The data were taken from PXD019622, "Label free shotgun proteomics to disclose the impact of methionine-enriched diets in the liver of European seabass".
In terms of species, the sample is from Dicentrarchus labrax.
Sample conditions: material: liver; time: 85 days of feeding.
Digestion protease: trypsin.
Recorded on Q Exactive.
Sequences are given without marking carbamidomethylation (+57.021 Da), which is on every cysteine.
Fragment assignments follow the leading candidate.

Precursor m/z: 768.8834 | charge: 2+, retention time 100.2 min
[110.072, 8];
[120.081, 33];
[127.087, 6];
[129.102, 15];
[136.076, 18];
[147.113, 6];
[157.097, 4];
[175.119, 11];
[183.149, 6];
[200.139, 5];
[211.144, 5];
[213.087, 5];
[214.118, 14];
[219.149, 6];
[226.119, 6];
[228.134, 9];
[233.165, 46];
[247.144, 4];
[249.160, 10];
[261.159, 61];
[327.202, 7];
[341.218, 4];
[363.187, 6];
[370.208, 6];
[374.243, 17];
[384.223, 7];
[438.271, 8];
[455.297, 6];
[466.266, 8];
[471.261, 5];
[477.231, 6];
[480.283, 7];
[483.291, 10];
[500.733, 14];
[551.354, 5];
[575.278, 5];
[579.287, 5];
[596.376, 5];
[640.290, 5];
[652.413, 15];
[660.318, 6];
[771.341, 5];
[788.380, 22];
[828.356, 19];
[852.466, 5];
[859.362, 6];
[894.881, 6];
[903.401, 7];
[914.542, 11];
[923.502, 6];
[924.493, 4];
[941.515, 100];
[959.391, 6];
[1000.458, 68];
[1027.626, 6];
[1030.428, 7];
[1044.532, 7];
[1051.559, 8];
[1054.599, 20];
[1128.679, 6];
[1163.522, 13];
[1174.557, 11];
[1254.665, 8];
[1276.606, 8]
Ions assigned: y1+ = 175.12, y5+ = 660.32, y6+ = 788.38, y7+ = 903.40, y8+ = 1000.46, y8++ = 500.73, y9+ = 1163.52, y10+ = 1276.61, b2+ = 261.16, b3+ = 374.24, a2+ = 233.17, int(PD) = 213.09, imm. F = 120.08, imm. Y = 136.08
Putative IDs:
#1 FILYPDQNGQWR: confident, 99%
Modified residues: none
Chemical formula: C72H101N19O19
Mass error: +0.1 ppm
Bond coverage: 7 of 11
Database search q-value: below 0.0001
Source protein: Uncharacterized protein (myg1, A0A8C4F4U6)
Residues: 312-323
Protein's organism: Dicentrarchus labrax
Precursor neutral mass: 1535.752 Da
Order not fixed by the main ion series: F1-I2, N8-W11
Probably co-isolated: FVIHEFEGTGGVAMGMYNTDK (3+, m/z 768.36): y1+ = 147.11, b2+ = 247.14, y3+ = 363.19, y4+ = 477.23, y5+ = 640.29, y7+ = 828.36, y8+ = 959.39, y9+ = 1030.43, b11+ = 1174.56